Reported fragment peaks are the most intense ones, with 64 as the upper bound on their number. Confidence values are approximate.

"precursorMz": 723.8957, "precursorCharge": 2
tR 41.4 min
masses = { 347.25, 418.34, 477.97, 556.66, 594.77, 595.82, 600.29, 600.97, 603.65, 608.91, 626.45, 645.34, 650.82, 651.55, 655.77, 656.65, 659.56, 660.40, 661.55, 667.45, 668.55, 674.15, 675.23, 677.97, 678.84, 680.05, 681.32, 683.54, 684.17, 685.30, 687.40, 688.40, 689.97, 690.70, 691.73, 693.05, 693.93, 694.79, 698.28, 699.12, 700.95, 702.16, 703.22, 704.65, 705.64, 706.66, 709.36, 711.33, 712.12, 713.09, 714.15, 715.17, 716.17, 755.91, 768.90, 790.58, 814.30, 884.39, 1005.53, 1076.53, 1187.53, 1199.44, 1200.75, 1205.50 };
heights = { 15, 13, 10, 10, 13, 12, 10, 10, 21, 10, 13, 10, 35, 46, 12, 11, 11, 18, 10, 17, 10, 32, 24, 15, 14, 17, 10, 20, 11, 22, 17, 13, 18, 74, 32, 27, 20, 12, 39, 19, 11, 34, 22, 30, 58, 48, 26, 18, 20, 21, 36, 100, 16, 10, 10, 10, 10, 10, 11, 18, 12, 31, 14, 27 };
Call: LKEANEESKAVTK
Posterior probability: 99%
Mods: none; Calculated monoisotopic mass: 1445.7726 Da; Error: +3.0 ppm; Matched intensity: 24%; Backbone bonds with an ion: 9 of 12; Protein: t-SNARE coiled-coil homology domain-containing protein (KIW84_057370, A0A9D4X5R2); Organism: Pisum sativum; Observed mass: 1445.777 Da
Explained peaks: 347.25 [y3], 418.34 [y4], 650.82 [b12(2+)], 667.45 [y12(2+) or b6-H2O], 685.30 [b6], 715.17 [p-H2O(2+)], 814.30 [b7], 884.39 [b8-NH3], 1005.53 [y9], 1076.53 [y10], 1187.53 [y11-H2O], 1199.44 [b11], 1205.50 [y11]

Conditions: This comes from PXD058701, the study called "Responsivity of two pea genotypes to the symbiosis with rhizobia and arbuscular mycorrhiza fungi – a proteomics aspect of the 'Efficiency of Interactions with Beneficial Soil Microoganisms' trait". The sample comes from Lathyrus oleraceus. Conditions of this sample: strain: k-3358 (low responsive); material: root; treatment: Rhizobium leguminosarum bv. viciae RCAM 1026 + arbuscular mycorrhizal fungi; time: 4 weeks growth; medium: non-sterile soil. Digested with trypsin. Setup: LTQ Orbitrap, CID. Fragments were measured at unit resolution, so match them within 0.5 m/z.